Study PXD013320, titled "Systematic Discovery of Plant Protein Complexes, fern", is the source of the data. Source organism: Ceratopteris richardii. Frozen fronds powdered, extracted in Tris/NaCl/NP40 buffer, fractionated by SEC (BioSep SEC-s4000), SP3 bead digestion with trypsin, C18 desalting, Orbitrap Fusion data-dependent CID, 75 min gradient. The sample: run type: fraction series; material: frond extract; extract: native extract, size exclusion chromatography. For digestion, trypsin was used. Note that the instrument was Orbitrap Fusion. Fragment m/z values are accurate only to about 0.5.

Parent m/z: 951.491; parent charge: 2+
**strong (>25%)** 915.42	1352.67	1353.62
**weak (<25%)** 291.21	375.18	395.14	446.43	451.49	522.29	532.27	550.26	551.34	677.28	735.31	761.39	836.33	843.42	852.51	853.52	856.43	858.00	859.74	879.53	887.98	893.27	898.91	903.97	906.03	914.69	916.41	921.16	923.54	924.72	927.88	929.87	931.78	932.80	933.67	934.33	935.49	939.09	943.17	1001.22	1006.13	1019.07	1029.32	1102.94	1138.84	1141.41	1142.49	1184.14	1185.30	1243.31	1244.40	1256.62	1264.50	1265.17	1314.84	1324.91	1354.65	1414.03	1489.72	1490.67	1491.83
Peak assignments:
y8 856.43
y11 1141.41
y13 1352.67
y14 1489.72
y16++ 852.51
b5 550.26
b7 761.39
b4-H2O 395.14
b5-H2O 532.27
b10-NH3 1029.32
a5 522.29
b5 13C 551.34
y11 13C 1142.49
y13 13C 1353.62
Proposed peptide: VVTLHPNPTSSSYVSTGR [90%]
Modifications: none
Calculated mass: 1900.9643 Da
Explained intensity: 40%
Cleavages seen: 5 of 17
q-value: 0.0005
Protein: MACPF domain-containing protein (KP509_30G052000, A0A8T2R471)
Protein positions: 89-106
Species: Ceratopteris richardii
Order taken from the database: T3-L4, P6-N7, P8-S10, S11-R18